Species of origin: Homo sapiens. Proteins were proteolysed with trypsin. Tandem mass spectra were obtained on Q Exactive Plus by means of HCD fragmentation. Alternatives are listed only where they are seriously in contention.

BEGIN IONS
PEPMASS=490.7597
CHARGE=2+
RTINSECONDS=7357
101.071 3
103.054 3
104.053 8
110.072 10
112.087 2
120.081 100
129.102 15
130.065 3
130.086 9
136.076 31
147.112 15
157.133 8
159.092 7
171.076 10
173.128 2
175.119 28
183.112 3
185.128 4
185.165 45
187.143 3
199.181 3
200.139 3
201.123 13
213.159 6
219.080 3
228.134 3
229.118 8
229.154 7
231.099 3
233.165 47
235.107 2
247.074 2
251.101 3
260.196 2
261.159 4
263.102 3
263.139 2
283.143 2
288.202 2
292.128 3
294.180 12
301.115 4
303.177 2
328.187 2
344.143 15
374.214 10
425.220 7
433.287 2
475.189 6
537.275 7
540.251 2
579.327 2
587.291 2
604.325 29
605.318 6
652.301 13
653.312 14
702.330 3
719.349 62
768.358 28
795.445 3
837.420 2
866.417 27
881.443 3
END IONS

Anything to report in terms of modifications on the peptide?
The answer is no.

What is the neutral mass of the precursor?
979.505 Da; that is (m/z − 1.00728) times 2.

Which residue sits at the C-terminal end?
Lysine, written K.

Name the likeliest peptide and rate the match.
VIDLDMFK
Chance of being right: 0.99

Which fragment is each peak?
[(147.11, "y1"), (294.18, "y2"), (425.22, "y3"), (540.25, "y4"), (768.36, "y6"), (881.44, "y7"), (213.16, "b2"), (328.19, "b3"), (129.10, "y1-H2O"), (130.09, "y1-NH3"), (185.17, "a2"), (344.14, "DLD internal"), (104.05, "immonium M"), (120.08, "immonium F")]

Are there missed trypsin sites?
Zero missed sites.

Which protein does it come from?
Prolyl endopeptidase-like (PREPL, Q4J6C6), residues 349 to 356.

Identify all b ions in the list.
b2 and b3.

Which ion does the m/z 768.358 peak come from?
The peak at m/z 768.358 is the ion y6, which here means the last 6 residues (DLDMFK), charge 1+.